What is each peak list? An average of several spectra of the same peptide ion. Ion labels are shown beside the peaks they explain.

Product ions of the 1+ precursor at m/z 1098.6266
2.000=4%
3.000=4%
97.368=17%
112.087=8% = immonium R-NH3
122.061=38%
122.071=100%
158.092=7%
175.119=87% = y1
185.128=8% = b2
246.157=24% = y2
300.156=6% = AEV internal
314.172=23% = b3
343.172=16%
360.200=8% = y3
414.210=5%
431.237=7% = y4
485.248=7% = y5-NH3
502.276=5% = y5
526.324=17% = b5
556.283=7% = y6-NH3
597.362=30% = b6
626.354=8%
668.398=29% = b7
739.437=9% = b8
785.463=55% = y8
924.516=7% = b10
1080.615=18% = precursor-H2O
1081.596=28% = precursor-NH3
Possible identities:
* LAEVLAAANAR: almost certain, 99%
Molecular formula: C47H83N15O15
Theoretical neutral mass: 1097.6193 Da
Species: Escherichia coli
Order taken from the database: L1-A2, V4-L5

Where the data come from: This sample is of Escherichia coli origin. Fragmented using HCD.